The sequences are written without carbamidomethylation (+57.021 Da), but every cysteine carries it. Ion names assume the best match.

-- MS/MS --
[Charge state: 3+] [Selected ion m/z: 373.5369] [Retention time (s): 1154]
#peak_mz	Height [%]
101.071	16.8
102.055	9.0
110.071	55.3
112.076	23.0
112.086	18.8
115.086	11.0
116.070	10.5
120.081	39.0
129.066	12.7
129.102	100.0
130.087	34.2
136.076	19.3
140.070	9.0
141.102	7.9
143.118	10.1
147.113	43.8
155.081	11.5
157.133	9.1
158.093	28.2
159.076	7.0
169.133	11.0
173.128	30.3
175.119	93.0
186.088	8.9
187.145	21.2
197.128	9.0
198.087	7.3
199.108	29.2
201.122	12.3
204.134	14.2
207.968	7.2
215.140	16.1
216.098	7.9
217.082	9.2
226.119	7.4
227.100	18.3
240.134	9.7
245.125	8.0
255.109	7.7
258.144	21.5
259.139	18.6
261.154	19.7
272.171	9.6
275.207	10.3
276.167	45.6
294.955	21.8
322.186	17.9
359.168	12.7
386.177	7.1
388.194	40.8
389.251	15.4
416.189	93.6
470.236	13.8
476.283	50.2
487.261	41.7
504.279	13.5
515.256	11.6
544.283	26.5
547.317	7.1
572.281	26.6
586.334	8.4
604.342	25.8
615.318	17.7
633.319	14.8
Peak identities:
ion	m/z
b4+	416.189
y1+	175.119
y4+	476.283
y2+	276.167
a5+	487.261
a4+	388.194
y1-NH3+	158.093
b6+	572.281
a6+	544.283
y6+	604.342
imm R-NH3	112.086
y2-NH3+	259.139
y3+	389.251
b3+	359.168
b5+	515.256
y6-H2O+	586.334
int GAS	216.098
b2-NH3+	255.109
int GAS-H2O	198.087
y5+	547.317
Sequences that fit:
* RDSGVGASLTR 0.99
Elemental formula: C44H79N17O17; Calculated mass: 1117.5840 Da; Mass error: +4.4 ppm; Share of listed intensity explained: 42%; Backbone bonds with an ion: 8 of 10; Observed mass: 1117.589 Da; Residues the ladder does not order: R1-S3

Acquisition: Recorded for this sample: run type: standard. Fragmentation used: HCD. The peptides are synthetic standards.